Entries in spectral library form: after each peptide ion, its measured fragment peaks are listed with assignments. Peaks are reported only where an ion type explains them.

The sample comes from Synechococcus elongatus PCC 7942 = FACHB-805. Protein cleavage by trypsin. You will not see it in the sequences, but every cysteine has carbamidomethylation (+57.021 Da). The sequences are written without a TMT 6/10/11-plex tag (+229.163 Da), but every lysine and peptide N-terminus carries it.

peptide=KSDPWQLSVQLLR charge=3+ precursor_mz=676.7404
1239.7223   351 y10+
956.5898   97 y8+
828.5308   98 y7+
789.4870   79 b3+
715.4471   95 y6+
691.8985   41 b8-H2O++
657.3846   38 b7++
600.8427   130 b6++
536.8142   51 b5++
443.7741   52 b4++
395.2476   999 b3++
230.1705   524 cleaved tag
175.1192   375 y1+
159.0921   38 immonium W
158.0926   88 y1-NH3+
Posterior probability: 99%

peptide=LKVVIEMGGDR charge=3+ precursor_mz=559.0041
975.4931   109 y9+
876.4244   210 y8+
777.3557   213 y7+
750.9474   138 b10++
666.8781   139 y10++
664.9218   59 b8++
664.2717   152 y6+
636.4124   57 b7++
570.8917   305 b6++
553.3343   66 parent-NH3+++
535.2296   248 y5+
506.3707   260 b5++
449.8282   489 b4++
404.1883   94 y4+
400.2937   367 b3++
387.1631   82 y4-NH3+
350.7597   292 b2++
343.2546   125 b1+
330.1414   67 y3-NH3+
315.2592   98 a1+
273.1193   79 y2-NH3+
230.1704   999 cleaved tag
175.1191   974 y1+
158.0925   224 y1-NH3+
112.0874   133 immonium R-NH3
Posterior probability: 99%

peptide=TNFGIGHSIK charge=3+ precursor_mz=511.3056
819.4565   323 b6+
770.4727   75 y5+
762.4348   157 b5+
734.4406   154 a5+
713.4504   49 y4+
649.3510   558 b4+
621.3546   40 a4+
592.3273   85 b3+
576.3922   618 y3+
564.3354   74 a3+
558.3818   45 y3-H2O+
513.2724   36 b8-H2O++
489.3603   267 y2+
445.2608   233 b2+
376.2760   366 y1+
357.2287   55 y4++
348.2244   52 y4-H2O++
331.2174   38 b1+
230.1704   433 cleaved tag
225.0983   46 internal-HS
195.0878   123 internal-GH
167.0930   148 internal-GH-CO
120.0811   197 immonium F
110.0718   999 immonium H
Posterior probability: 99%